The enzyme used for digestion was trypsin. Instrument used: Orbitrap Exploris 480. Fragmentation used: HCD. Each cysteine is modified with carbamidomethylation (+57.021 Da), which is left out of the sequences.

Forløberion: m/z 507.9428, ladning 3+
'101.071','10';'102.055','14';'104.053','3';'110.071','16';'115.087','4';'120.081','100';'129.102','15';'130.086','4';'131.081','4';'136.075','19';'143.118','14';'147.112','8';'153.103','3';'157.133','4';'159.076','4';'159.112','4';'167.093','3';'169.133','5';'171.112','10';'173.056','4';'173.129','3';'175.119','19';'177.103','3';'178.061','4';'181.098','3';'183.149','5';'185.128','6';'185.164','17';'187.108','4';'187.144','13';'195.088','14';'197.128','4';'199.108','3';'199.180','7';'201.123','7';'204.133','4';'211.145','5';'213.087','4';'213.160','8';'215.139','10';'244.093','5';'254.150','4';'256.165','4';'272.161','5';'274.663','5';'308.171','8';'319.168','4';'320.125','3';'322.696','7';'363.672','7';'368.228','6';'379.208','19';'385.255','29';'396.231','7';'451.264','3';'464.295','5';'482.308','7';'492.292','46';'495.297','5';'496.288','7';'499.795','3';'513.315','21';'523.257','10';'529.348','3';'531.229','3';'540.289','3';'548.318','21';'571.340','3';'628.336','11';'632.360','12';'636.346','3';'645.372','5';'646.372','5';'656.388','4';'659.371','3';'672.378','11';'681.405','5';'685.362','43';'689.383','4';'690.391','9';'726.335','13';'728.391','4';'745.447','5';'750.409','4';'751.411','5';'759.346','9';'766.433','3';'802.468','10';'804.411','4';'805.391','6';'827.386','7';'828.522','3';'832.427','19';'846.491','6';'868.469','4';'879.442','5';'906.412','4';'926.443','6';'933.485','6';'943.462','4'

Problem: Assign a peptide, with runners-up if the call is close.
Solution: GHLALPTFGDQPLR
Confidence: very strong, 99%

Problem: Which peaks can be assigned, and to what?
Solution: 120.08 [imm F]; 492.29 [b5]; 685.36 [y6]; 385.26 [y3]; 513.32 [y4]; 379.21 [b4]; 175.12 [y1]; 832.43 [y7]; 110.07 [imm H]; 195.09 [b2]; 628.34 [y5]; 672.38 [b7-18]; 101.07 [imm Q]; 171.11 [int(PT-28)]; 690.39 [b7]; 308.17 [b3]; 496.29 [y4-17]; 933.49 [y8]; 185.13 [int(LA)]; 368.23 [y3-17]; 211.15 [int(LP)]; 183.15 [int(LP-28)]; 464.30 [a5]; 244.09 [int(DQ)]; 173.06 [int(GD)]; 157.13 [int(LA-28)]; 199.11 [int(PT)]; 181.10 [int(PT-18)]; 167.09 [a2]; 320.13 [int(FGD)]; 571.34 [b6-18]
Probably co-isolated: MRNELDFAPLYR (3+), giving 451.26 [y3]; 548.32 [y4]; 759.35 [b6]; 906.41 [b7]